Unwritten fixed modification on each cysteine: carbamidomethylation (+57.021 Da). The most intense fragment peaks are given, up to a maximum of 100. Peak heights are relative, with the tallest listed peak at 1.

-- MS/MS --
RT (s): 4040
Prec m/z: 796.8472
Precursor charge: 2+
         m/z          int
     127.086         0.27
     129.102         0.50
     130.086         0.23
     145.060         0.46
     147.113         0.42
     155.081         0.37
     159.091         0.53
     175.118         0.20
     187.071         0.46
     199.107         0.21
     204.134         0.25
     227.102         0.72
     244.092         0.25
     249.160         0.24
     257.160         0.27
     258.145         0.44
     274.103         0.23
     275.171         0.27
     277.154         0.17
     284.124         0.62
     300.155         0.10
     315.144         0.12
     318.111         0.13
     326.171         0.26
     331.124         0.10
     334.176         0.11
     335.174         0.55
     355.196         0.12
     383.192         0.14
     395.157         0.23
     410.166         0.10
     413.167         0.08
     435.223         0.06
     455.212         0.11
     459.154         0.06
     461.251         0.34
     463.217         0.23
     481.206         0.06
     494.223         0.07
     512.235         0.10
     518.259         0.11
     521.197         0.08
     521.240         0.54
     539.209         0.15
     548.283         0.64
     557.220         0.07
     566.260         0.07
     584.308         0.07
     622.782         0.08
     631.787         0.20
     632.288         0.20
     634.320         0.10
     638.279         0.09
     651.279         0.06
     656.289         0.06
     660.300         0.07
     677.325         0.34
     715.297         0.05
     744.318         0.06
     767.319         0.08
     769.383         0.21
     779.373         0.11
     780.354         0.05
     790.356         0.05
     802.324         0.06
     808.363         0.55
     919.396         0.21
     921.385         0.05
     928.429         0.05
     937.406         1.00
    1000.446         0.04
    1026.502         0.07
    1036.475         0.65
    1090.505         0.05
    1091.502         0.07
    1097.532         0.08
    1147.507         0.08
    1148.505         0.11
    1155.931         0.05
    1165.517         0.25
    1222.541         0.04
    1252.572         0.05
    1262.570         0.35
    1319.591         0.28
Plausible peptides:
  SGEGPEVEMESWQK: confident, 99%
Elemental formula: C67H101N17O26S | Error: -1.6 ppm | Explained intensity: 73% | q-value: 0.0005 | Precursor neutral mass: 1591.680 Da | Specificity: one end was not made by the enzyme | Order not shown by the fragments: S1-G2
Annotated peaks:
- 127.086: internal-GP-CO
- 129.102: y1-H2O
- 130.086: y1-NH3
- 145.060: b2
- 147.113: y1
- 155.081: internal-GP
- 159.091: imm(W)
- 187.071: internal-GE
- 199.107: internal-PE-CO
- 227.102: internal-PE
- 244.092: internal-GEG
- 257.160: y2-H2O
- 258.145: y2-NH3
- 274.103: b3
- 275.171: y2
- 284.124: internal-EGP
- 315.144: internal-WQ
- 326.171: internal-PEV
- 331.124: b4
- 383.192: internal-GPEV
- 410.166: b5-H2O
- 413.167: internal-EGPE
- 455.212: internal-PEVE
- 461.251: y3
- 539.209: b6-H2O
- 548.283: y4
- 557.220: b6
- 622.782: y10-H2O++
- 631.787: y10++
- 632.288: y10++ M+1
- 638.279: b7-H2O
- 656.289: b7
- 660.300: y11++
- 677.325: y5
- 715.297: internal-PEVEME
- 767.319: b8-H2O
- 790.356: y6-H2O
- 808.363: y6
- 919.396: y7-H2O
- 937.406: y7
- 1036.475: y8
- 1147.507: y9-H2O
- 1148.505: y9-H2O M+1
- 1165.517: y9
- 1262.570: y10
- 1319.591: y11

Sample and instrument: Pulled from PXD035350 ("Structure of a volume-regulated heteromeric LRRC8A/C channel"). Species in the dataset: Homo sapiens and Mus musculus. Proteins were cut into peptides with trypsin. Spectrometer: Orbitrap Exploris 480.